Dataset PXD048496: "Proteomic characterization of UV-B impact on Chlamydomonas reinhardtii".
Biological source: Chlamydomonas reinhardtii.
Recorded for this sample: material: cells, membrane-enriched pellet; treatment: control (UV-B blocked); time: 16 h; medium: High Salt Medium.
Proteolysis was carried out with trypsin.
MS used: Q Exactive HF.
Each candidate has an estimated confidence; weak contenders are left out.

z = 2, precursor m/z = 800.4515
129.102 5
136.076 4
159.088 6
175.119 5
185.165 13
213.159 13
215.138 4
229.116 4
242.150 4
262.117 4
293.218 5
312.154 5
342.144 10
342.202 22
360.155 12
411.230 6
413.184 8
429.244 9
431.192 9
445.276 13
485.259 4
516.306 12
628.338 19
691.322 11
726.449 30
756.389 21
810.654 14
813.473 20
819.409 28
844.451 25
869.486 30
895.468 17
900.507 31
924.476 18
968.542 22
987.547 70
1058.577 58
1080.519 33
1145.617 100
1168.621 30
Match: LVELSASSSPLAGLQK - near certain
Chemical formula: C70H122N18O24
Calculated mass: 1598.8879 Da
Mass error: +0.3 ppm
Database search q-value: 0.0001
Protein's organism: Chlamydomonas reinhardtii
Measured neutral mass: 1598.888 Da
Order not fixed by the main ion series: L1-V2, P10-L11, G13-K16
Fragment ions:
- 129.10: y1-H2O
- 185.17: a2
- 213.16: b2
- 229.12: internal-VE
- 242.15: internal-LQ
- 342.20: b3
- 445.28: y4
- 516.31: y5
- 726.45: y7
- 813.47: y8
- 900.51: y9
- 987.55: y10
- 1058.58: y11
- 1145.62: y12